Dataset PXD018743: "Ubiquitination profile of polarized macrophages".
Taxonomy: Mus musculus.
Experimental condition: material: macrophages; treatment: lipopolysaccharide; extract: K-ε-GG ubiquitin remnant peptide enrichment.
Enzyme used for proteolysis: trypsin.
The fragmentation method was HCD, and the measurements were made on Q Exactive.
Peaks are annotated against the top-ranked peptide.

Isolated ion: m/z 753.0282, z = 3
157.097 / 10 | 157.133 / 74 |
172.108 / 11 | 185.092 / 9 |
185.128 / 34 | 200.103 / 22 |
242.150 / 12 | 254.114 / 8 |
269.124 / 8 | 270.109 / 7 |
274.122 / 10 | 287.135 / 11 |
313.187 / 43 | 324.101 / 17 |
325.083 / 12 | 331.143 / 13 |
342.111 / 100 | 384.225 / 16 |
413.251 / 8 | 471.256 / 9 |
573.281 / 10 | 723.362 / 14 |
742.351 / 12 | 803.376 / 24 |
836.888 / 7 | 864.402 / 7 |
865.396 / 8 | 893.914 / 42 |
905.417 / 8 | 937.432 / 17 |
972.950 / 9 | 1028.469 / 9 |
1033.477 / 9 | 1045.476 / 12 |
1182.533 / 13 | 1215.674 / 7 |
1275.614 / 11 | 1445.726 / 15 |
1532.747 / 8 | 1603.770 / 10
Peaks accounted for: 342.11 is y2, 1045.48 is y7, 1182.53 is y8, 893.91 is y14(2+), 937.43 is y15(2+), 972.95 is y16(2+), 185.13 is b2, 313.19 is b3, 384.23 is b4, 471.26 is b5, 324.10 is y2-H2O, 157.13 is a2, 157.10 is int. SP-CO, 172.11 is int. QA-CO, 185.09 is int. SP, 200.10 is int. QA, 242.15 is int. LQ, 269.12 is int. QAS-H2O, 274.12 is int. LC(+57.02), 287.14 is int. QAS, 331.14 is int. GLC(+57.02), 413.25 is int. K(+114.04)GL, 573.28 is int. K(+114.04)GLC(+57.02)
Likeliest peptide: ALQASPSSGYLHYQK(+114.04)GLC(+57.02)Y
P(correct): 90%
Not ruled out: none
Modified residues: a diglycine remnant of ubiquitin on K15 and carbamidomethylation on C18 | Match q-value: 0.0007 | From protein: Antiviral innate immune response effector IFIT1 (Ifit1, Q64282) | Protein's organism: Mus musculus | Observed mass: 2256.063 Da | Peptide ends: one end was not made by the enzyme